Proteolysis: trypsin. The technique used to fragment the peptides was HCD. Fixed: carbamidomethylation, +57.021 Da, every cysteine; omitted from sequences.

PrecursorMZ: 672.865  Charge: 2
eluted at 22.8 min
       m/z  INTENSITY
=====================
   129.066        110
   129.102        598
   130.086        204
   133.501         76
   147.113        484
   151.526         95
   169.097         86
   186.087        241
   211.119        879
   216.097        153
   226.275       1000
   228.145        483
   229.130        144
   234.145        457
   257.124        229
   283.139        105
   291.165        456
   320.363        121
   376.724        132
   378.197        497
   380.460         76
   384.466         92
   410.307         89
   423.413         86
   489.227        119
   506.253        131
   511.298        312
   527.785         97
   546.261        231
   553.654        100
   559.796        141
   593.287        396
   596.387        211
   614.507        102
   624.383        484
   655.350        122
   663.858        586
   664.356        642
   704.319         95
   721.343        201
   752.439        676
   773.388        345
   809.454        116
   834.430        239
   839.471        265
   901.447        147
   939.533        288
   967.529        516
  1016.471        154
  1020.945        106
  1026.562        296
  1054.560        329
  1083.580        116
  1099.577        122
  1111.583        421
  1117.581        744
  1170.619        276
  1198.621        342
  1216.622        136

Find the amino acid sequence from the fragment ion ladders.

Precursor: m/z 672.865; charge: 2+; neutral mass: 1343.715 Da.

Start at 19.018 (water plus a proton) and follow the y series from the C-terminus:
y1 147.113: +128.095 = K
y2 234.145: +87.032 = S
y3 291.165: +57.020 = G
y4 378.197: +87.032 = S
y5 506.253: +128.056 = Q
y6 593.287: +87.034 = S
y7 721.343: +128.056 = Q
y8 834.430: +113.087 = L/I
y? 1117.581: +283.151 = a mass that would fit P + W
Final y -> MH+: 227.14 = a mass that would fit A + R, or L/I + N, or Q + V

b ions in order from the N-terminus, measured from a proton (1.007):
b2 228.145: +227.138 = a mass that would fit A + R, or L/I + N, or Q + V
b? 511.298: +283.153 = an unresolved gap
b? 624.383: +113.085 = L/I
b? 752.439: +128.056 = Q
b? 839.471: +87.032 = S
b? 967.529: +128.058 = Q
b? 1054.560: +87.031 = S
b? 1111.583: +57.023 = G
b? 1198.621: +87.038 = S
Whole peptide (MH+, less water) minus the last b ion: 128.09 = K

That gives <gap 227.138><gap 283.153>LQSQSGSK; these steps do not settle the rest. Mass does not tell L from I, so L stands for either.

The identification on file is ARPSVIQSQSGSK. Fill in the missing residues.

227.138 = AR (calculated 227.138)
283.153 = PSV (calculated 283.153)
Peptide mass: 1343.716 Da (calculated).

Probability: 99%
Fragment assignments: 147.113 is y1 | 234.145 is y2 | 291.165 is y3 | 378.197 is y4 | 506.253 is y5 | 593.287 is y6 | 721.343 is y7 | 834.430 is y8 | 1117.581 is y11 | 228.145 is b2 | 511.298 is b5 | 624.383 is b6 | 752.439 is b7 | 376.724 is b7^2 | 839.471 is b8 | 967.529 is b9 | 1054.560 is b10 | 527.785 is b10^2 | 1111.583 is b11 | 1198.621 is b12 | 129.102 is y1-H2O | 130.086 is y1-NH3 | 489.227 is y5-NH3 | 704.319 is y7-NH3 | 1099.577 is y11-H2O | 211.119 is b2-NH3 | 596.387 is a6 | 939.533 is a9 | 1026.562 is a10 | 1170.619 is a12 | 663.858 is precursor-H2O^2 | 664.356 is precursor-NH3^2 | 216.097 is QS internal